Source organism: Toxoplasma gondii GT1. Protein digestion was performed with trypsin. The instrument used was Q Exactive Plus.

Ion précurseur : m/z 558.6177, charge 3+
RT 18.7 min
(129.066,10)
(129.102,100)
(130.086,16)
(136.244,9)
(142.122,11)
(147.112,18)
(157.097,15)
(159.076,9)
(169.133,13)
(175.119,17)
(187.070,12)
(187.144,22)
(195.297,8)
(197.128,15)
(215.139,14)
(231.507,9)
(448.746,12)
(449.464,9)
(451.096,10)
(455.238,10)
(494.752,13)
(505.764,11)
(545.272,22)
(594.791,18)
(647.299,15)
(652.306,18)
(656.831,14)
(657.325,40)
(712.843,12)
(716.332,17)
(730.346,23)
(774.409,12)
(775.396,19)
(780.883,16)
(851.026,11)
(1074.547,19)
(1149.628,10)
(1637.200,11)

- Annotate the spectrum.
  147.112 is y(1) | 647.299 is y(5) | 775.396 is y(6) | 1074.547 is y(9) | 730.346 is y(12)++ | 780.883 is y(13)++ | 215.139 is b(2) | 657.325 is b(6) | 129.102 is y(1)-H2O | 130.086 is y(1)-NH3 | 656.831 is y(11)-H2O++ | 197.128 is b(2)-H2O | 505.764 is b(9)-NH3++ | 187.144 is a(2)

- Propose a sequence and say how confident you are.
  {"LTEQQGEIKEEQNK": "secure"}

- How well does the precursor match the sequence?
  The calculated m/z comes out at 558.6162, for an error of +2.7 ppm.

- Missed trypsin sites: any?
  Number missed: 1, directly after K9.

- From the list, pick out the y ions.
  y1, y5, y6, y9, y12 and y13.